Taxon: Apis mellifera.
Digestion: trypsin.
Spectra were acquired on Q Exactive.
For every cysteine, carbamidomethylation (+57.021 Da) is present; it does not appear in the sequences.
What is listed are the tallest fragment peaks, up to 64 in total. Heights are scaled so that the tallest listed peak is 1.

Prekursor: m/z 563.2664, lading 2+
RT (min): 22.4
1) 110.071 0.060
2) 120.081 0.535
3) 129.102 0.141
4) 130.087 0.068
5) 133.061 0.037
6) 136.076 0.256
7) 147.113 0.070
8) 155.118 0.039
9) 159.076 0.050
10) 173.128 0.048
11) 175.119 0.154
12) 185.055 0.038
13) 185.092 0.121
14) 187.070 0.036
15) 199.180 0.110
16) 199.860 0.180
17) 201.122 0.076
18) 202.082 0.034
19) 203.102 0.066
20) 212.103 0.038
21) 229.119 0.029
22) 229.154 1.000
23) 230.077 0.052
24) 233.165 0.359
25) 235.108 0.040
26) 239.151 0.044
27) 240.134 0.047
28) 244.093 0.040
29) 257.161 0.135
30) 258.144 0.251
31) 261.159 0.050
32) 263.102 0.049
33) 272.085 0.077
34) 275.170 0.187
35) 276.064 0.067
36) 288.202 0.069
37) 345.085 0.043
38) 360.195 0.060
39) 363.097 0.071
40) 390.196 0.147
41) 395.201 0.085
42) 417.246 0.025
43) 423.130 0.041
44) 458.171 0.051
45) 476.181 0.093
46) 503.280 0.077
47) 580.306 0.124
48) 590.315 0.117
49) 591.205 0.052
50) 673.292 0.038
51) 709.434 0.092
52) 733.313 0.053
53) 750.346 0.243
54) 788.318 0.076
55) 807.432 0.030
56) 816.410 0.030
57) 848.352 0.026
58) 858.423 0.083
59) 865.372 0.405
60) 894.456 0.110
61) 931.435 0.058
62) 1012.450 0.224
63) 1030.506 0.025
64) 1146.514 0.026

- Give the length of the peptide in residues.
  Residue count: 9.

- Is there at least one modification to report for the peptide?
  Nope.

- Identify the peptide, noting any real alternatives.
  IFDCSLDQK, probability 0.99

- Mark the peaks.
    120.081 imm F
  129.102 y1-H2O
  130.087 y1-NH3
  147.113 y1
  233.165 a2
  257.161 y2-H2O
  258.144 y2-NH3
  261.159 b2
  275.170 y2
  345.085 int(DCS-H2O)
  363.097 int(DCS)
  390.196 y3
  476.181 int(DCSL)
  503.280 y4
  590.315 y5
  733.313 y6-NH3
  750.346 y6
  848.352 y7-NH3
  865.372 y7
  1012.450 y8

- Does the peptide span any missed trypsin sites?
  Count: 0.

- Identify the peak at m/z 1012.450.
  Ion y8 is the peak at m/z 1012.450: the last 8 residues (FDCSLDQK), charge 1+.

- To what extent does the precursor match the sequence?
  The computed m/z is 563.2659; the error is therefore +0.9 ppm.